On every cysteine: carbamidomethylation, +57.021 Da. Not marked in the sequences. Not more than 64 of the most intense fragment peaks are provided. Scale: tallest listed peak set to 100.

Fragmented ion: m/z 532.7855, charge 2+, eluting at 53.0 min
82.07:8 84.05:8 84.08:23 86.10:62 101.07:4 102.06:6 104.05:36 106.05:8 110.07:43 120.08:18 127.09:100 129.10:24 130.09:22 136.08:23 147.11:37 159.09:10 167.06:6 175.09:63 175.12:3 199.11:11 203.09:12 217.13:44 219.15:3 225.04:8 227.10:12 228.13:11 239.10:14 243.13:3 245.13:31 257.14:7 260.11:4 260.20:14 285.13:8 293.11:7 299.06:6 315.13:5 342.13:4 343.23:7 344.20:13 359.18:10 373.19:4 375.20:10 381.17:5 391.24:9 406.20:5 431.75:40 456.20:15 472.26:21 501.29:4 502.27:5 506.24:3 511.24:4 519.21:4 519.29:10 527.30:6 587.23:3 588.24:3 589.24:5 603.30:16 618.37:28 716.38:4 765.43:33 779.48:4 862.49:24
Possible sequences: {"AMPFVQMIK": "very strong, 99%"}
Elemental formula: C49H81N11O11S2; Share of listed intensity explained: 65%; Bond coverage: 7 of 8; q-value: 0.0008; Measured neutral mass: 1063.556 Da; Stretches of unproven order: A1-M2
Labelled peaks: 84.05: Imm-Q-NH3; 84.08: Imm-K-NH3; 86.10: Imm-L/I; 101.07: Imm-Q; 104.05: Imm-M; 120.08: Imm-F; 129.10: y_1-H2O; 130.09: y_1-NH3; 147.11: y_1; 175.09: a_2; 203.09: b_2; 217.13: PF-CO internal; 228.13: VQ internal; 245.13: PF internal; 260.11: QM internal; 260.20: y_2; 344.20: PFV internal; 359.18: VQM internal; 373.19: QMI internal; 375.20: FVQ internal; 391.24: y_3; 431.75: y_7^2; 472.26: PFVQ internal; 501.29: y_4-H2O; 502.27: y_4-NH3; 506.24: FVQM internal; 519.29: y_4; 603.30: PFVQM internal; 618.37: y_5; 716.38: PFVQMI internal; 765.43: y_6; 862.49: y_7

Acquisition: The runs appear to be proteomic (1 µg total) injections of what may be sand samples, possibly extracted with acetic acid. They fall into two groups (e1 and e2) with three runs each. Proteolysis was carried out with trypsin. Ions fragmented via HCD.